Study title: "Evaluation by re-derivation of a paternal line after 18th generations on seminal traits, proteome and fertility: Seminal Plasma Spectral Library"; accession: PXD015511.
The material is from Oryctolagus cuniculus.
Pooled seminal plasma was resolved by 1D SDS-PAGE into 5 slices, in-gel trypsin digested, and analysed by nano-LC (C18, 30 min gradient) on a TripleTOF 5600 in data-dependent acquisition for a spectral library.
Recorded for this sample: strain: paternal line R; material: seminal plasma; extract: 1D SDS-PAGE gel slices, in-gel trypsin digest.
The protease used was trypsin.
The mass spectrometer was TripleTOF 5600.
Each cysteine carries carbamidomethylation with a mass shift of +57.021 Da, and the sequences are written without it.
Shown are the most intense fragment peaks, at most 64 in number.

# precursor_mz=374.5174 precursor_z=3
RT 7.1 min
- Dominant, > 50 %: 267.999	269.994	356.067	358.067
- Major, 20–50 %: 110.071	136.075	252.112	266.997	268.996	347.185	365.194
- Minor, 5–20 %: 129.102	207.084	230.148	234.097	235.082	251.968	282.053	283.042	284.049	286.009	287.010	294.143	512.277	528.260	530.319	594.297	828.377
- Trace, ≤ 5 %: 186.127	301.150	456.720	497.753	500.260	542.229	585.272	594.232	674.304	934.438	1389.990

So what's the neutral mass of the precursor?
Taking the proton mass 1.00728 off the m/z and then multiplying by 3 gives 1120.530 Da.

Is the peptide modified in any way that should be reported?
Yes. Modification list: oxidation on M8.

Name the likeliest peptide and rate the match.
HNLYGKDM(ox)K
P(correct): 0.99

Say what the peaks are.
294.14 y2, 594.30 y5, 252.11 b2, 365.19 b3, 528.26 b4, 585.27 b5, 129.10 y1-H2O, 234.10 b2-H2O, 235.08 b2-NH3, 347.19 b3-H2O, 500.26 a4, 301.15 int. GKD, 110.07 immonium H, 136.08 immonium Y

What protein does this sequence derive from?
Glutathione S-transferase alpha I (Q08863), residues 79 to 87 (other genes whose proteins hold it: 1).

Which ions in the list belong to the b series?
b2, b3, b4 and b5.

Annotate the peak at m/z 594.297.
The ion observed at m/z 594.297 is y5. It represents the last 5 residues (GKDMK), charge 1+.